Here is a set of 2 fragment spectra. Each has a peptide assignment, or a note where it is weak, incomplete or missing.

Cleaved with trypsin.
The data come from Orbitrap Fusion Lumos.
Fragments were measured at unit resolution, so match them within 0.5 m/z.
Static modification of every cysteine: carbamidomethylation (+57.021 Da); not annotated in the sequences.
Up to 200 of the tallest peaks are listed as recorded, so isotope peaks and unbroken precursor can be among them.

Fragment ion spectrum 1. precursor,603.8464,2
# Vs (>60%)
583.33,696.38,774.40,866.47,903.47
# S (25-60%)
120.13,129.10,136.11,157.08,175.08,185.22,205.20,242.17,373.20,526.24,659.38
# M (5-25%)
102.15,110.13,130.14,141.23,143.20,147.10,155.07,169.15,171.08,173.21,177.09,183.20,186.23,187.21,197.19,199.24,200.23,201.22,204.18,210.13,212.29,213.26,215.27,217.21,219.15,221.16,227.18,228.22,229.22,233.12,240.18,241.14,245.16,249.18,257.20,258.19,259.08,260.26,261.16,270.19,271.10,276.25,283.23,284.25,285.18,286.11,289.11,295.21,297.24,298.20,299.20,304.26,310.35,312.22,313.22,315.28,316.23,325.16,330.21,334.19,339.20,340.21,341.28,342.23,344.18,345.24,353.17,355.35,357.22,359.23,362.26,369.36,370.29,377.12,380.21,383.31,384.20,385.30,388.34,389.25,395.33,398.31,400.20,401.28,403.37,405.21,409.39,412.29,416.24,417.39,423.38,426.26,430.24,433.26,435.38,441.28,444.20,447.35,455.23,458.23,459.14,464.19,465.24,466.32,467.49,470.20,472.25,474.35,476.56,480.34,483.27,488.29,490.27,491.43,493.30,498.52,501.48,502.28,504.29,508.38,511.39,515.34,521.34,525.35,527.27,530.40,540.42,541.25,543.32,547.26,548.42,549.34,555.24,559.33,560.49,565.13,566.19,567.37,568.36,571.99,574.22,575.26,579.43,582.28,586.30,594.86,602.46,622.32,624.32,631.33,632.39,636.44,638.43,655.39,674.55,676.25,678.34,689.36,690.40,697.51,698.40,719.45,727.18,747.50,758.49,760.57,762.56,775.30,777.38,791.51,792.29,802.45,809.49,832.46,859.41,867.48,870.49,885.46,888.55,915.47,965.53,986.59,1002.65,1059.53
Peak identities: [(147.10, "y(1) +K"), (204.18, "y(2) +G"), (526.24, "y(6)"), (583.33, "y(7) +G"), (696.38, "y(8) +I"), (809.49, "y(9) +I"), (866.47, "y(10) +G"), (965.53, "y(11) +V"), (129.10, "b(2) +GA"), (242.17, "b(3) +I"), (341.28, "b(4) +V"), (398.31, "b(5) +G"), (511.39, "b(6) +I"), (257.20, "y(3)-H2O"), (380.21, "b(5)-H2O"), (493.30, "b(6)-H2O"), (760.57, "b(9)-H2O"), (915.47, "b(11)-NH3"), (313.22, "a(4)"), (370.29, "a(5)"), (483.27, "y(11)++ or a(6)"), (594.86, "parent-H2O++"), (527.27, "y(6) M+1"), (697.51, "y(8) M+1"), (867.48, "y(10) M+1")]
Proposed peptide: GAIVGIIGPN(-nh3)GAGK
Posterior probability: 60%

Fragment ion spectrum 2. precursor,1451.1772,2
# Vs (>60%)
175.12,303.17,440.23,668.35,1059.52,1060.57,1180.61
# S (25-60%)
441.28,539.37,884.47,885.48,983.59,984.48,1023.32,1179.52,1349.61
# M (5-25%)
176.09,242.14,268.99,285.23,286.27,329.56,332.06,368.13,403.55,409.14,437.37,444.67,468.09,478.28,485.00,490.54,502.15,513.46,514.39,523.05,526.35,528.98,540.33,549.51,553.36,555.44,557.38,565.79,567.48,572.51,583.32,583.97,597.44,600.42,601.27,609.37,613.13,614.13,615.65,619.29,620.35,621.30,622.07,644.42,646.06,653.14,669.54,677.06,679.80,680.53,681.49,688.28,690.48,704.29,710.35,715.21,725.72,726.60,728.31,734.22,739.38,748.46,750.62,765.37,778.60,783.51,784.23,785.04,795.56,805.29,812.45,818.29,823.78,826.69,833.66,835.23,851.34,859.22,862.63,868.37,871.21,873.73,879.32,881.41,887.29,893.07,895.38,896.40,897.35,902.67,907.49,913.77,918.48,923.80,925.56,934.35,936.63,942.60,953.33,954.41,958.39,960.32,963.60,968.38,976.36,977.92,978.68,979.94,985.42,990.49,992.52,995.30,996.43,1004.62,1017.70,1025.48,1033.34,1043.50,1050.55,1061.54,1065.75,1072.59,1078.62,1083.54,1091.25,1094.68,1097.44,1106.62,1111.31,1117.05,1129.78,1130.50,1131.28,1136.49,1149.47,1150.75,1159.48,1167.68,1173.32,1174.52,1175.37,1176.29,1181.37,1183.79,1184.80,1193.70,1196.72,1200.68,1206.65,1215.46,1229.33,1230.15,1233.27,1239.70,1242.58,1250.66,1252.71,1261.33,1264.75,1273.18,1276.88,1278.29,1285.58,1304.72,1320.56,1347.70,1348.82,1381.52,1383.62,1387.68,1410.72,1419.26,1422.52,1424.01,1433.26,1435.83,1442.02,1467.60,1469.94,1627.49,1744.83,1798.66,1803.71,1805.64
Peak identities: [(175.12, "y(1) +R"), (303.17, "y(2) +Q"), (440.23, "y(3) +H"), (539.37, "y(4) +V"), (668.35, "y(5) +E"), (783.51, "y(6) +D"), (884.47, "y(7) +T"), (983.59, "y(8) +V"), (1179.52, "y(10) +PV"), (1250.66, "y(11) +A"), (1347.70, "y(12) +P"), (1150.75, "y(22)++"), (715.21, "b(8)"), (1467.60, "b(16)"), (765.37, "y(6)-H2O"), (1159.48, "b(13)-NH3"), (1215.46, "b(14)-H2O"), (441.28, "y(3) M+1"), (540.33, "y(4) M+1"), (669.54, "y(5) M+1"), (984.48, "y(8) M+1")]
Proposed peptide: VGDGDTGLN(deam)TGGMGAYSPAPVVTDEVHQR
Posterior probability: 20%
Alternative assignments: VGDGDTGLNTGGMGAYSPAPVVTDEVHQR via the M+1 peak (confidence 20%); VGDGDTGLNTGGMGAYSPAPVVTDEVHQ(deam)R (confidence 5%)